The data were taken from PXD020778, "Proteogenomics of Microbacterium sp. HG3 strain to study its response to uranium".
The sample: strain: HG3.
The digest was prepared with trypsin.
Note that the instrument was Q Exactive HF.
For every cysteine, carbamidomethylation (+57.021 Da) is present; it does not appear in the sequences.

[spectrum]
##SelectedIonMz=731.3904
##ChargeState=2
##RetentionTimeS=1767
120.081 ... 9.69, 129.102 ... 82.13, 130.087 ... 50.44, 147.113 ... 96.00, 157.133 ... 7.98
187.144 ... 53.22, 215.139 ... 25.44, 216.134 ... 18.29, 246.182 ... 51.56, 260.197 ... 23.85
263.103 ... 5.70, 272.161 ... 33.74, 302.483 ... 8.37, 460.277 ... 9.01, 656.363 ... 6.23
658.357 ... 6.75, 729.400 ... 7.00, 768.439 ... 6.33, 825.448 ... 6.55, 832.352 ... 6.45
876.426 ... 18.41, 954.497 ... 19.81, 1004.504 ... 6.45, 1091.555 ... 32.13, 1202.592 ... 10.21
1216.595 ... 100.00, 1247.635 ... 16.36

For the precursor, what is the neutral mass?
First m/z − 1.00728, then × 2: 1460.766 Da.

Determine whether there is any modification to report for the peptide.
No reportable modification.

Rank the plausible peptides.
TLGVSKDVSDAELK
Certainty: confident

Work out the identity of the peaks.
147.11,y1
260.20,y2
460.28,y4
876.43,y8
1091.56,y10
1247.64,y12
215.14,b2
272.16,b3
1202.59,b12
129.10,y1-H2O
130.09,y1-NH3
187.14,a2
216.13,internal SK

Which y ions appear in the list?
y1, y2, y4, y8, y10 and y12.

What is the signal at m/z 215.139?
The annotation at m/z 215.139 is b2, which stands for the first 2 residues (TL), charge 1+.

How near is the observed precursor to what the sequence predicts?
From the calculated m/z, 731.3934, an error of -4.1 ppm follows.